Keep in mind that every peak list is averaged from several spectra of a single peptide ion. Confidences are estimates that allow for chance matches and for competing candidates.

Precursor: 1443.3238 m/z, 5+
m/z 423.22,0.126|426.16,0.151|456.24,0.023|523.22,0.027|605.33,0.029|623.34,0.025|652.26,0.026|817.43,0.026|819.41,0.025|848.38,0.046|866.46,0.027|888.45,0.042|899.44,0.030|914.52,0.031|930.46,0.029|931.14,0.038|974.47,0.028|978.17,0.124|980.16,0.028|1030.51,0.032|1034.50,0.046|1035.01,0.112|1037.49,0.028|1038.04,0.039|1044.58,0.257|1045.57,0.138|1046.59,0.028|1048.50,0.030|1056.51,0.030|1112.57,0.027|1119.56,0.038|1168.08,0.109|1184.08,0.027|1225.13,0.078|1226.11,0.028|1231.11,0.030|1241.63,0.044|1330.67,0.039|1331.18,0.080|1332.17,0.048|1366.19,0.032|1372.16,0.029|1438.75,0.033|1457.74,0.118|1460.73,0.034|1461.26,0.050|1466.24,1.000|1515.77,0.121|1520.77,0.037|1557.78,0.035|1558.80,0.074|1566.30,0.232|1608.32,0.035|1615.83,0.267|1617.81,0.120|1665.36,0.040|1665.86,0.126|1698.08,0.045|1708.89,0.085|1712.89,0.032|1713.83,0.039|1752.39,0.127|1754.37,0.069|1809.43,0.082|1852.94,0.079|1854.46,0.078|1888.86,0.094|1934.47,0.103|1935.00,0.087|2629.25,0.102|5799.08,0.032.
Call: DYFPEPVTVSWNSGALTSGVHTFPAVLQ(+0.98)SSGLYSLSSVVTVPSSSLGTQTYIC(+57.02)NVNHKPSNTKVDKR
ID confidence: 25%
Next best: DYFPEPVTVSWN(+0.98)SGALTSGVHTFPAVLQSSGLYSLSSVVTVPSSSLGTQTYIC(+57.02)NVNHKPSNTKVDKR (20%); DYFPEPVTVSWNSGALTSGVHTFPAVLQSSGLYSLSSVVTVPSSSLGTQTYIC(+57.02)N(+0.98)VNHKPSNTKVDKR (5%); DYFPEPVTVSWNSGALTSGVHTFPAVLQSSGLYSLSSVVTVPSSSLGTQTYIC(+57.02)NVN(+0.98)HKPSNTKVDKR (5%)
Peak assignments for the first candidate:
1044.58: y9
1330.67: y23 2+
1466.24: y26 2+
1515.77: y27 2+
1566.30: y28 2+
1615.83: y29 2+
1665.36: y30 2+
1708.89: y31 2+
1752.39: y32 2+
426.16: b3
523.22: b4
652.26: b5
848.38: b7
1048.50: b9
1457.74: y26-NH3 2+
1557.78: y28-NH3 2+
1372.16: b26-NH3 2+
423.22: int. PEPV
623.34: int. PEPVTV
1045.57: y9 iso1
1046.59: y9 iso2
1331.18: y23 2+ iso1
1665.86: y30 2+ iso1

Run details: Fragment ions were generated by HCD.